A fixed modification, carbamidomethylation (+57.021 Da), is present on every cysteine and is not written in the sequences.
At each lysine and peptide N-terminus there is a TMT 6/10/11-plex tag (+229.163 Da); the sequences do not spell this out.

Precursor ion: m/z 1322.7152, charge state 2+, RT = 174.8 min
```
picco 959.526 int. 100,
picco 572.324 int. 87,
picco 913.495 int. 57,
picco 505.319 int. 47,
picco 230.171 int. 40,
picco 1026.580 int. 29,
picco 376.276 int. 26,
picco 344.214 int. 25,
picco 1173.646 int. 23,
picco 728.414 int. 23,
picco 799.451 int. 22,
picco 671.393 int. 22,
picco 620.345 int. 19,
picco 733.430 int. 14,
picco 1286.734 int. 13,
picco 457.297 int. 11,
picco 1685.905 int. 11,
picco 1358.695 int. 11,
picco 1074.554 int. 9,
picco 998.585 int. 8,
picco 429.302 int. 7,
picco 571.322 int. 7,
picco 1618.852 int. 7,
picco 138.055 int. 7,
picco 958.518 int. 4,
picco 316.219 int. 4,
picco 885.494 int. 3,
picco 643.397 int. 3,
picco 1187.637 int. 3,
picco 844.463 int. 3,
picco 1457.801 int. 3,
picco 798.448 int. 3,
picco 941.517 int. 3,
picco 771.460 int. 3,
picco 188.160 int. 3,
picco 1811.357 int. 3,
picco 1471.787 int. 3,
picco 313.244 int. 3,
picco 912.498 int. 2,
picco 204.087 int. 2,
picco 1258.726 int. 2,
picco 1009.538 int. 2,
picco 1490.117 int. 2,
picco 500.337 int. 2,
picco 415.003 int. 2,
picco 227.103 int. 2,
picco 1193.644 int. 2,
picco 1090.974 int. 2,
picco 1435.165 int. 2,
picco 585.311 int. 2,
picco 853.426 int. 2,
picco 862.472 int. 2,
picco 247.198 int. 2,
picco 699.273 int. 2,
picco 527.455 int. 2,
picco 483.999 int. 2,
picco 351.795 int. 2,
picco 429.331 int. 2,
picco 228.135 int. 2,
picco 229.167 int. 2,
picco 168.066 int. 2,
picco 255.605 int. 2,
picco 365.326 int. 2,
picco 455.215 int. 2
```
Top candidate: NLDVGANIFIGNLDPEIDEK
Certainty: 99%
Could also be: none close
Chemical formula: C112[13C]8H192N26[15N]2O38 | Theoretical neutral mass: 2643.4161 Da | Intensity explained: 90% | Source protein: Splicing factor 3B subunit 4 (SF3B4, Q15427) | Position in protein: 95-114 | Taxon: Homo sapiens | Measured neutral mass: 2643.416 Da | Order not shown by the fragments: G11-N12
Explained peaks:
227.103 → internal PE
228.135 → internal NI
230.171 → tag ion
316.219 → a1+
344.214 → b1+
376.276 → y1+
429.302 → a2+
455.215 → internal LDPE
457.297 → b2+
505.319 → y2+
572.324 → b3+
620.345 → y3+
643.397 → a4+
671.393 → b4+
728.414 → b5+
733.430 → y4+
771.460 → a6+
799.451 → b6+
844.463 → y5-H2O+
862.472 → y5+
885.494 → a7+
913.495 → b7+
941.517 → y6-H2O+
959.526 → y6+
998.585 → a8+
1026.580 → b8+
1074.554 → y7+
1173.646 → b9+
1187.637 → y8+
1286.734 → b10+
1358.695 → y10+
1457.801 → b12+
1471.787 → y11+
1618.852 → y12+
1685.905 → b14+

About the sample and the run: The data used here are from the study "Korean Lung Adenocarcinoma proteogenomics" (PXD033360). Sample source (organism): Homo sapiens. Sample conditions: material: lung tissue; clinical group: never-smoker lung adenocarcinoma without EGFR or ALK alteration; extract: tryptic peptides, high-pH reversed-phase fraction, global proteome; fraction: 15. Digested with trypsin. Data were collected with HCD fragmentation on Q Exactive.